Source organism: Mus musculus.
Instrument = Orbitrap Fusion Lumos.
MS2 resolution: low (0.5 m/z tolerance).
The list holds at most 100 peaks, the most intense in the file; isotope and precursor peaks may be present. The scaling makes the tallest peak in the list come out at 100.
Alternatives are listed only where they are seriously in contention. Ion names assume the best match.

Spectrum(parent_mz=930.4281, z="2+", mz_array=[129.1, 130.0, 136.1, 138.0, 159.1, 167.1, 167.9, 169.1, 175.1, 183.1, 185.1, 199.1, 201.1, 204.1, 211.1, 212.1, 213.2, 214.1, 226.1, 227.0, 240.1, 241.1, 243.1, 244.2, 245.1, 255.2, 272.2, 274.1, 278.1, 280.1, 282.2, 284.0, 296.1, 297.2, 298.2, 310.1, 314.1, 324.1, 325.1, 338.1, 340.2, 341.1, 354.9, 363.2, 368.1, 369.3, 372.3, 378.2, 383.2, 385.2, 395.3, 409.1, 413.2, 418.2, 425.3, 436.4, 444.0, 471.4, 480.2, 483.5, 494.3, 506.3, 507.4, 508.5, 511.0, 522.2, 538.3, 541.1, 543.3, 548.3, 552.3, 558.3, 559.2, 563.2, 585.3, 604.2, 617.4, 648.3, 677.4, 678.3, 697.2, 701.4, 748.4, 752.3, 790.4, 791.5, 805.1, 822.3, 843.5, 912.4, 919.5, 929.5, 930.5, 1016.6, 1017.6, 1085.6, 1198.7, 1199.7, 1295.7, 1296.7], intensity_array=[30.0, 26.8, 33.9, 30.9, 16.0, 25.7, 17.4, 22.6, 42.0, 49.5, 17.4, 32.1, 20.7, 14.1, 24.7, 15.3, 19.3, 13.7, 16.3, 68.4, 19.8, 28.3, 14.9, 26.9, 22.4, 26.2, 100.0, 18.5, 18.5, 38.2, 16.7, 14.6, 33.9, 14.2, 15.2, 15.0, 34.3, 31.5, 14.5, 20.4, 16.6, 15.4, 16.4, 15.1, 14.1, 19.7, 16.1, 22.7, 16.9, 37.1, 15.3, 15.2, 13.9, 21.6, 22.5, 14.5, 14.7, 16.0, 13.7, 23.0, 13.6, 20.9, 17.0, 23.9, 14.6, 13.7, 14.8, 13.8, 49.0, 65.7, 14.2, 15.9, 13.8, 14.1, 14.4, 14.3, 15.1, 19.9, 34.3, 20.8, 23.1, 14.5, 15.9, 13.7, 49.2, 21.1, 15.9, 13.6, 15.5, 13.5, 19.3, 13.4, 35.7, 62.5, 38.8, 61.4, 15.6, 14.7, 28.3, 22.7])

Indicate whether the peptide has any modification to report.
Yes, namely dehydration on the N-terminus and phosphorylation on S7.

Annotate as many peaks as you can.
136.1 = Y immonium; 175.1 = y1; 213.2 = a2; 241.1 = b2; 272.2 = y2; 310.1 = a3; 338.1 = b3; 385.2 = y3; 548.3 = y4; 677.4 = y5; 790.4 = y6; 791.5 = y6 isotope; 843.5 = b8-H3PO4; 919.5 = y7; 1016.6 = y8; 1017.6 = y8 isotope; 1085.6 = y9-H3PO4; 1198.7 = y10-H3PO4; 1199.7 = y10-H3PO4 isotope; 1295.7 = y11-H3PO4

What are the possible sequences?
[-18.0106]-EEPEPLS[+79.9663]PELEYIPR, almost certain, 99%

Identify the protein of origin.
Probable thioesterase PNKD (Pnkd, Q69ZP3), residues 51 to 65.

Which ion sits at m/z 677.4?
m/z 677.4 is labelled y5, which refers to the last 5 residues (EYIPR), charge 1+.

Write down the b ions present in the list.
b2 and b3.

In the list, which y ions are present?
y1, y2, y3, y4, y5, y6, y7 and y8.